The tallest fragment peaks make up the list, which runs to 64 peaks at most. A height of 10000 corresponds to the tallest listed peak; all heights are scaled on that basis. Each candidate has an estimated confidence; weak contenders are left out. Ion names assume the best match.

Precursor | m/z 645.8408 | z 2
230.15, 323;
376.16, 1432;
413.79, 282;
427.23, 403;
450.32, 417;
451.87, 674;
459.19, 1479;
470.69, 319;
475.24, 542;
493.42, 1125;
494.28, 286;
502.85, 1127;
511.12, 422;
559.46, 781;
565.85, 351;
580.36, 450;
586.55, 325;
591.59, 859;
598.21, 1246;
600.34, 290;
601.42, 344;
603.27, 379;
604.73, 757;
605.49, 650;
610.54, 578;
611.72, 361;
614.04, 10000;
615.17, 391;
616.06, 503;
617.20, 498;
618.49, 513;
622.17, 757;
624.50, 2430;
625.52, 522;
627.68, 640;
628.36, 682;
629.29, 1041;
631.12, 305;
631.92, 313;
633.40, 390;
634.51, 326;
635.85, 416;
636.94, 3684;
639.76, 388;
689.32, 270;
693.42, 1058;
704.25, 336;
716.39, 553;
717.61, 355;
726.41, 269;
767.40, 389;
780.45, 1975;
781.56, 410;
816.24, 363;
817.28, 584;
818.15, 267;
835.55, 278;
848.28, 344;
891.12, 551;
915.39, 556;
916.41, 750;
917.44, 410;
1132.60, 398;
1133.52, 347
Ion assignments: y1 at 376.16, y2 at 475.24, y4 at 693.42, y5 at 780.45, y6 2+ at 459.19, y7 2+ at 502.85, b4 at 511.12, b5 at 598.21, b7 at 816.24, b8 at 915.39, p-H2O 2+ at 636.94, y5 M+1 at 781.56
Top candidate: (ac)-MLSHSAM(ox)VK(tmt) (confidence 99%)
Modifications: acetylation on the N-terminus, oxidation on M7 and a TMT 6/10/11-plex tag on K9 | Theoretical neutral mass: 1289.6675 Da | Precursor error: -0.3 ppm | Matched intensity: 28% | Bond coverage: 6 of 8 | From protein: Myozenin-2 (Myoz2, Q9JJW5) | Position in protein: 1-9 | Stretches of unproven order: M1-L2, A6-M7

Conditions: This sample is of Mus musculus origin. Protein digestion was performed with trypsin. Instrument and fragmentation method: Orbitrap Fusion Lumos, CID. MS2 resolution: low (0.5 m/z tolerance).